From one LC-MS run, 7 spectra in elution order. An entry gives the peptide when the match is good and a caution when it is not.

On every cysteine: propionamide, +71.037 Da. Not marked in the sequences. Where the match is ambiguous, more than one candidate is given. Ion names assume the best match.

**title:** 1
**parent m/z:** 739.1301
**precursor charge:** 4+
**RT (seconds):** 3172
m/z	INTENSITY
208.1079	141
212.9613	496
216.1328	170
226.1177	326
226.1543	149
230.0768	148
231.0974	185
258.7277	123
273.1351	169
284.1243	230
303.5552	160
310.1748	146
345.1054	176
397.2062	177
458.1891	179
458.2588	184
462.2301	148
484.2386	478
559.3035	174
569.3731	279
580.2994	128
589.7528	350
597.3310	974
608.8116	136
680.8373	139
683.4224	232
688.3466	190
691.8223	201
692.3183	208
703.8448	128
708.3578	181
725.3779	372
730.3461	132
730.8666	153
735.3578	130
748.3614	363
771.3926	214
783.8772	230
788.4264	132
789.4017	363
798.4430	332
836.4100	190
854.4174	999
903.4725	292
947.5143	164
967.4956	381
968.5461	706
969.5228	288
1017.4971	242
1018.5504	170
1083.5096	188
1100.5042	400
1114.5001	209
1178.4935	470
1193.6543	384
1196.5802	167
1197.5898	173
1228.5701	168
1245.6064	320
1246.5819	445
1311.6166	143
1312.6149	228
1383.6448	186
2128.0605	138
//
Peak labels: y5 (569.3731), y6 (683.4224), y7 (798.4430), y9 (968.5461), y11 (1193.6543), y11^2+ (597.3310), b2 (226.1177), b17^2+ (836.4100), b2-H2O (208.1079), b5-NH3 (462.2301), b11-NH3 (1100.5042), b12-H2O (1196.5802), b14-H2O^2+ (691.8223), b14-NH3^2+ (692.3183), b15-H2O^2+ (748.3614), b16-H2O^2+ (783.8772), internal PGE (284.1243), internal PGEI (397.2062), b12-H2O iso1 (1197.5898)
ID: QPPGVQQSHSAPGEIASSPQGLDNPALLR at M+2
Assignment confidence: 85%
Other candidates: n/a
Bonds covered: 7 of 28; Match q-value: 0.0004; From protein: DNA damage inducible 1 homolog 2 (DDI2, G3MYQ6); Position in protein: 111-139; Neutral mass: 2952.491 Da (M+2 peak)

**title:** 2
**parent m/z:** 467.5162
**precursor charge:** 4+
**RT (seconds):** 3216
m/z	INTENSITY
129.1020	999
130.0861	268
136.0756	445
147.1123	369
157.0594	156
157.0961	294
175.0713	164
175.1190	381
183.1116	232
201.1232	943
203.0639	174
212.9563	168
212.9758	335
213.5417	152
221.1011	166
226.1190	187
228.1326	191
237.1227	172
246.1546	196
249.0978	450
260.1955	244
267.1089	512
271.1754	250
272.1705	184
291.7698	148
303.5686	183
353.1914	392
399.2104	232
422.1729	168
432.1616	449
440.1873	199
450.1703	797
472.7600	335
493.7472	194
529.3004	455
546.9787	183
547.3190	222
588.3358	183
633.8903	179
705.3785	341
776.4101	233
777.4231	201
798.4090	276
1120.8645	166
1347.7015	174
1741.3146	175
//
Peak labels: y1 (147.1123), y5 (705.3785), y5^2+ (353.1914), y6 (776.4101), y9^2+ (529.3004), y14^2+ (777.4231), b3^2+ (157.0961), y1-H2O (129.1020), y1-NH3 (130.0861), b5-H2O^2+ (246.1546)
ID: KSPVPAQTAIPAPKM[Oxidation]WK at M+1
Assignment confidence: 45%
Other candidates: KSPVPAQTAIPAPKMW[Oxidation]K at M+1 10%
Neutral mass: 1866.036 Da (M+1 peak)

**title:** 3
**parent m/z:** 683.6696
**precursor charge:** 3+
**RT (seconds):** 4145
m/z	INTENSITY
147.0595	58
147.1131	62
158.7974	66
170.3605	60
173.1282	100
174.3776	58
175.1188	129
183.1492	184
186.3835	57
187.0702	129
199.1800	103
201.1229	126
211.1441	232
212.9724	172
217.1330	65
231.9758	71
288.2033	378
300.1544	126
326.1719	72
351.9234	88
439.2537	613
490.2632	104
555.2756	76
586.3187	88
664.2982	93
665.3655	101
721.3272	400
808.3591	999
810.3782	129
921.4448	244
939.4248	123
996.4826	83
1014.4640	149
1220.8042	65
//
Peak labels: y1 (175.1188), y2 (288.2033), y4 (490.2632), y5 (664.2982), y6 (721.3272), y7 (808.3591), y8 (921.4448), b2 (187.0702), b3 (300.1544), b10 (1014.4640), internal LS-CO (173.1282), internal LS (201.1229)
ID: GELGAEEQLSLISGCSDLR at M+1
Assignment confidence: 98%
Other candidates: n/a
Bonds covered: 10 of 18; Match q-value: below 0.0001; From protein: Lambda-crystallin homolog (CRYL1, Q8SPX7); Position in protein: 67-85; Neutral mass: 2047.987 Da (M+1 peak)

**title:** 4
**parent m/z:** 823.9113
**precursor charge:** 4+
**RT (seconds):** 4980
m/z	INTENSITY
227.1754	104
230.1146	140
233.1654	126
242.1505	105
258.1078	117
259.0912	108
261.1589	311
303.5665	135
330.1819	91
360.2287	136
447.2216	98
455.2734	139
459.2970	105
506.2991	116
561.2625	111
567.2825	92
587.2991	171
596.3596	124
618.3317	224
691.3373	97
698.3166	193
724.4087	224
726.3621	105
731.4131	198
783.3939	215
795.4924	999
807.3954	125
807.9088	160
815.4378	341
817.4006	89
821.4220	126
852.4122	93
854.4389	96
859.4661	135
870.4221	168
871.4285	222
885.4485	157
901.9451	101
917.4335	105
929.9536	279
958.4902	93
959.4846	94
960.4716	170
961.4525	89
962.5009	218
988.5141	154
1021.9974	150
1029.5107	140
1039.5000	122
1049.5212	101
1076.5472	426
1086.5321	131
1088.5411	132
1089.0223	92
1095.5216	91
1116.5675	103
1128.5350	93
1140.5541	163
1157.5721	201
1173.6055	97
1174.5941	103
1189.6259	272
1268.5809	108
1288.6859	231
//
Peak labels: y4 (561.2625), y5 (698.3166), y7 (958.4902), y8 (1086.5321), y9 (1157.5721), y13^2+ (807.3954), y16^2+ (929.9536), y19^2+ (1088.5411), b4 (455.2734), b5 (618.3317), b6 (731.4131), b7 (859.4661), b8 (988.5141), b9 (1116.5675), b10 (1173.6055), b10^2+ (587.2991), y9-NH3 (1140.5541)
ID: RGIQYLQEQGM[Oxidation]LGTSVEDIAQFLHQEER at M+1
Assignment confidence: 99%
Other candidates: n/a
Bonds covered: 14 of 27; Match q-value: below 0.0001; From protein: ADP ribosylation factor guanine nucleotide exchange factor 2 (ARFGEF2, A0AAA9SU45); Position in protein: 654-681; Neutral mass: 3291.616 Da (M+1 peak)

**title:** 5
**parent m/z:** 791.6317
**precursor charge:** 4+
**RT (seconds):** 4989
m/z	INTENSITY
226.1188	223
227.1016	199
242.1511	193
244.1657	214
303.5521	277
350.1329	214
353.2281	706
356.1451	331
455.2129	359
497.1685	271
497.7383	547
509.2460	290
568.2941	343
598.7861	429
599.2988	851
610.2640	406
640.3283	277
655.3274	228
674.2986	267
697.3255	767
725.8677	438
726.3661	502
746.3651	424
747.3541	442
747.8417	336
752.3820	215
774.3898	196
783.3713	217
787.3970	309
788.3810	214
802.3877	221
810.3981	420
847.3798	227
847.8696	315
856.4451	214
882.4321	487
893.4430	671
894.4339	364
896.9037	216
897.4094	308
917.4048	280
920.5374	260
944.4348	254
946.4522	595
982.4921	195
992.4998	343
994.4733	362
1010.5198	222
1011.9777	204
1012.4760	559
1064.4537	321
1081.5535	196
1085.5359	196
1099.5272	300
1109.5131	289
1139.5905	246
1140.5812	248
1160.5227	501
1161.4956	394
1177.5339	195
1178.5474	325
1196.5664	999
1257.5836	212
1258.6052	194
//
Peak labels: y8 (802.3877), y9 (917.4048), y11 (1161.4956), y13^2+ (674.2986), y14^2+ (747.8417), y16^2+ (847.8696), y17^2+ (897.4094), y28^3+ (1012.4760), b6 (640.3283), b7 (787.3970), b2-H2O (226.1188), b2-NH3 (227.1016), b9-H2O (1010.5198), b13-H2O^2+ (726.3661)
ID: KDPEGLFLQDNIVAEFSVDEN[Deamidated]GHMSATAK
Assignment confidence: 85%
Other candidates: n/a
Bonds covered: 10 of 28; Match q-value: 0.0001; From protein: Retinol-binding protein 4 (RBP4, P18902); Position in protein: 30-58; Neutral mass: 3162.498 Da

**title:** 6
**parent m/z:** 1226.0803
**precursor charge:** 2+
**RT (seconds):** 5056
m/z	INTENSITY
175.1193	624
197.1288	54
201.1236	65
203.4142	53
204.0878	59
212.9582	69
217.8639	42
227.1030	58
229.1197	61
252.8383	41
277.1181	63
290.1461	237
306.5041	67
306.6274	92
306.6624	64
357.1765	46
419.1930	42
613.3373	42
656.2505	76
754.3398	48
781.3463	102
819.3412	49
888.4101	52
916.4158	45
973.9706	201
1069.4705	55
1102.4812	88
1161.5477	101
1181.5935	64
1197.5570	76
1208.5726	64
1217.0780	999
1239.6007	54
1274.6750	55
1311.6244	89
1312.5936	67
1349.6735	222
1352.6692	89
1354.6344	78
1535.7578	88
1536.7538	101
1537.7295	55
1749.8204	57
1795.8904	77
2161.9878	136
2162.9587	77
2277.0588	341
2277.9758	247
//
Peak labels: y1 (175.1193), y2 (290.1461), y3 (419.1930), y10 (1181.5935), y12 (1349.6735), y13 (1535.7578), y15 (1795.8904), y19^2+ (1161.5477), b2 (277.1181), b5 (656.2505), b7 (916.4158), b8 (1102.4812), b18 (2161.9878), b19 (2277.0588), a7 (888.4101), precursor-H2O^2+ (1217.0780), y13 iso1 (1536.7538)
ID: EFVEEFIWPAIQSSALYEDR and a sodium ion in place of a proton (+21.982 Da), position not fixed by the fragments
Assignment confidence: 40%
Other candidates: n/a
Neutral mass: 2450.146 Da

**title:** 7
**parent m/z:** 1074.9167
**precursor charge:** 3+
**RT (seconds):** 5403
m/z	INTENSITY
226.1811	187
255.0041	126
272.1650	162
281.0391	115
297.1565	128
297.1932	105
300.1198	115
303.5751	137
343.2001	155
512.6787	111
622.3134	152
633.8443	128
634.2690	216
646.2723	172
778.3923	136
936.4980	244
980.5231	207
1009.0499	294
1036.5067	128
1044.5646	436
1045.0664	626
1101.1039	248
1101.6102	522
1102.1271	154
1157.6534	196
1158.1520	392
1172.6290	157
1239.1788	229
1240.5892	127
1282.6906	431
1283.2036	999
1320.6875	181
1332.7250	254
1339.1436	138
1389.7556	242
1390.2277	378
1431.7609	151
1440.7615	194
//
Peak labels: y17^2+ (980.5231), y18^2+ (1009.0499), y19^2+ (1044.5646), y20^2+ (1101.1039), y21^2+ (1157.6534), y22^2+ (1239.1788), y23^2+ (1282.6906), y25^2+ (1389.7556), b4 (343.2001), y26-NH3^2+ (1431.7609), y19^2+ iso1 (1045.0664), y20^2+ iso1 (1101.6102), y21^2+ iso1 (1158.1520)
ID: AGITTDVSYLLAGFGIVLSEDRQEVVELVK at M+1
Assignment confidence: 90%
Other candidates: n/a
Bonds covered: 9 of 29; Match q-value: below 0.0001; From protein: Receptor for retinol uptake STRA6 (STRA6, Q0V8E7); Position in protein: 328-357; Neutral mass: 3221.728 Da (M+1 peak)

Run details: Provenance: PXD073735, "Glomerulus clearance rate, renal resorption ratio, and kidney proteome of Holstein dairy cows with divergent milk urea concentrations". The sample derives from Bos taurus. Sample details: strain: German Holstein; material: kidney cortex and medulla; medium: total mixed ration, 15% crude protein. The protein sample was treated with trypsin for digestion. Acquired on Q Exactive HF.